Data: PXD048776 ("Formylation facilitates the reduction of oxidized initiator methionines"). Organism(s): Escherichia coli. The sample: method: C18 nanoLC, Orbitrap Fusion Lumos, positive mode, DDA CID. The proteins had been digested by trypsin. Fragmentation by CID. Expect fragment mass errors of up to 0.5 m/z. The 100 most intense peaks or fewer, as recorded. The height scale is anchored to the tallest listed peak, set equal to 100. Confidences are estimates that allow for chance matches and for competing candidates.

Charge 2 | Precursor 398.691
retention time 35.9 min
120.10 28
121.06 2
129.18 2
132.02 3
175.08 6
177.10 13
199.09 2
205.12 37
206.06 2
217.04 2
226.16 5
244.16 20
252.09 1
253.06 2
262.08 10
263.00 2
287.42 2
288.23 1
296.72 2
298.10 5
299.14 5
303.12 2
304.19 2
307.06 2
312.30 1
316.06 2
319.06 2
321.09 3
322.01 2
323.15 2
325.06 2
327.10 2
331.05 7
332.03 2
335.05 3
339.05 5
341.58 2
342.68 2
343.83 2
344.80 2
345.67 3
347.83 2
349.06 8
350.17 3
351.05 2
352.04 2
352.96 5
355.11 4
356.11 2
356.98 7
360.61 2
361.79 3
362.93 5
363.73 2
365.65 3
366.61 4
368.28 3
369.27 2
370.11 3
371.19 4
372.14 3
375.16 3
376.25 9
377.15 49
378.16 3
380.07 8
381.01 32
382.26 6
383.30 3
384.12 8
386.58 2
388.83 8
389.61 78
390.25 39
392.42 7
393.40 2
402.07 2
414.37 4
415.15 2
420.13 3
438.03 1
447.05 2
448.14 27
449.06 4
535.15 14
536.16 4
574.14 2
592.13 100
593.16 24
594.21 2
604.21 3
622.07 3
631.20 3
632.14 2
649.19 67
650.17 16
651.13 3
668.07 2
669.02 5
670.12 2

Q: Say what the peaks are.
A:
y1	175.08
a2	177.10
b2	205.12
b3-H2O	244.16
b3	262.08
b4-H2O	331.05
b4	349.06
y2	377.15
y2 isotope	378.16
precursor-H2O++	389.61
b5	420.13
y3	448.14
y3 isotope	449.06
y4	535.15
y4 isotope	536.16
y5	592.13
y5 isotope	593.16
b6-H2O	604.21
y6-H2O	631.20
y6	649.19
y6 isotope	650.17

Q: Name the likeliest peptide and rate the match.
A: FGGSAW[Oxidation]R
Est. probability: 0.90
Alternatives: none